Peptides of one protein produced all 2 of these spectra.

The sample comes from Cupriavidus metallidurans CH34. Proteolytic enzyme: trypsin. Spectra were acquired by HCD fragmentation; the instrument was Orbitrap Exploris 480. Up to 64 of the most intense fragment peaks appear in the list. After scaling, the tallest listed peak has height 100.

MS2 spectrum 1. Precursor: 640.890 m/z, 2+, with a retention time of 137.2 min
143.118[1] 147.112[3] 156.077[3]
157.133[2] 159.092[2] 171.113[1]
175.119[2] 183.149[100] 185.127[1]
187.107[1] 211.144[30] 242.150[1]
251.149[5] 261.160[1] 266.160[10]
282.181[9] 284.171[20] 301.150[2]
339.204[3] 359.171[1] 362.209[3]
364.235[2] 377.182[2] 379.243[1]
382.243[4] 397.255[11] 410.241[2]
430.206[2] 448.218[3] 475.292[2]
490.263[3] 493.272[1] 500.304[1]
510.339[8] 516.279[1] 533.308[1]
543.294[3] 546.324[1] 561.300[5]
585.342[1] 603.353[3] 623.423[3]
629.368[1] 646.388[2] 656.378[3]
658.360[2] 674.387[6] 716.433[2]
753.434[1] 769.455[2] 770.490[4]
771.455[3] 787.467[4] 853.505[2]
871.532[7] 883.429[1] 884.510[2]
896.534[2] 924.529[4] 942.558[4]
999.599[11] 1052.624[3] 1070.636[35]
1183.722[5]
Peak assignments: 147.112 y1, 284.171 y2, 397.255 y3, 510.339 y4, 623.423 y5, 770.490 y6, 871.532 y7, 999.599 y9, 500.304 y9^2, 1070.636 y10, 1183.722 y11, 211.144 b2, 282.181 b3, 339.204 b4, 410.241 b5, 658.360 b7, 884.510 b9, 266.160 y2-18, 379.243 y3-18, 1052.624 y10-18, 493.272 b6-18, 753.434 b8-18, 183.149 a2, 382.243 a5, 157.133 internal IA-28, 185.127 internal IA, 242.150 internal IAG, 251.149 internal LH, 261.160 internal FI, 301.150 internal AGAT, 362.209 internal TFI, 364.235 internal LLH, 377.182 internal GATF, 475.292 internal TFIL
Leading candidate: PIAGATFILLHK [99%]

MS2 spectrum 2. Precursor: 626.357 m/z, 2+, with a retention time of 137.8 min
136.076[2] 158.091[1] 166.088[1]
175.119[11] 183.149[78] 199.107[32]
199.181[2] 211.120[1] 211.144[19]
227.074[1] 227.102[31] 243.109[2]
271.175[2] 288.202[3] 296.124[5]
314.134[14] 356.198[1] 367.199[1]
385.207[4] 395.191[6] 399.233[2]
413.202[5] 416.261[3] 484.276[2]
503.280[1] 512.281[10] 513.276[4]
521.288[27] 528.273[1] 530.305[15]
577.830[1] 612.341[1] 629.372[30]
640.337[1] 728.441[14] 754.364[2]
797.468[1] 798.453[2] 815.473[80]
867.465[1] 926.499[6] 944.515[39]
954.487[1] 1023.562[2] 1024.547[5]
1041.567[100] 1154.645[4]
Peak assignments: 175.119 y1, 288.202 y2, 416.261 y3, 530.305 y4, 629.372 y5, 728.441 y6, 815.473 y7, 944.515 y8, 1041.567 y9, 521.288 y9^2, 1154.645 y10, 577.830 y10^2, 211.144 b2, 158.091 y1-17, 271.175 y2-17, 399.233 y3-17, 513.276 y4-17, 612.341 y5-17, 797.468 y7-18, 798.453 y7-17, 926.499 y8-18, 1023.562 y9-18, 1024.547 y9-17, 512.281 y9-18^2, 183.149 a2, 199.107 internal PE-28, 227.102 internal PE, 243.109 internal NQ, 296.124 internal PES-18, 314.134 internal PES, 413.202 internal PESV
Leading candidate: PLPESVVNQIR [99%]

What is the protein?
Phosphate-binding protein PstS (pstS, Q1LLB2).

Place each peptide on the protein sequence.
PIAGATFILLHK (273-284), PLPESVVNQIR (317-327).

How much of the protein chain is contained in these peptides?
7% of the sequence (23 out of 343 residues).